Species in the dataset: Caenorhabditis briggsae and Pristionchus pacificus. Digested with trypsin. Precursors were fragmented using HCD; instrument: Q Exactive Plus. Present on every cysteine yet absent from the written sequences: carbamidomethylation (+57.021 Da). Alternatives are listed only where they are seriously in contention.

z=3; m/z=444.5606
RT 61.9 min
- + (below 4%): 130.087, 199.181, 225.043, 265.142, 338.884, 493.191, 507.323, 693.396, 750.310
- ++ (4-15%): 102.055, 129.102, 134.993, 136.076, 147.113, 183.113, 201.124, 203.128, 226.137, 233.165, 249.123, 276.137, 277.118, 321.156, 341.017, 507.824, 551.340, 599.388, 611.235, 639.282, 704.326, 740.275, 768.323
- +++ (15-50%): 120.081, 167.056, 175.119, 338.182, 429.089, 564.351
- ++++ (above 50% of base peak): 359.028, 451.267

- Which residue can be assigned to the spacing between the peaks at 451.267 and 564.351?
  A difference of 113.084 is observed; it matches leucine or isoleucine (L/I), residue mass 113.084.

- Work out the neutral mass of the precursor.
  1330.660 Da; that is (m/z − 1.00728) times 3.

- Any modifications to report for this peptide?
  Yes. To report: oxidation on M1.

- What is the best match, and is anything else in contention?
  M[Oxidation]KTFDEIIYR (secure, 99%)

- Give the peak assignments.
  y3 451.267 | imm(F) 120.081 | y2 338.182 | y1 175.119 | y4 564.351 | b6 768.323 | imm(E) 102.055 | TF internal 249.123 | b5 639.282 | y3(2+) 226.137 | y2-NH3 321.156 | b2 276.137 | imm(Y) 136.076 | b6-CH4SO 704.326 | y5 693.396 | b6-H2O 750.310 | TFDE internal 493.191

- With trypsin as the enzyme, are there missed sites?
  The number of missed sites is 1: after K2.

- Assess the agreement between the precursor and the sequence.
  With a calculated m/z of 444.5603, the error comes to +0.6 ppm.

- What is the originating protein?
  Uncharacterized protein (WBGene00094952, A0A2A6BJL2, Pristionchus pacificus), residues 1513 to 1522; the same sequence is also encoded elsewhere (other genes: 1).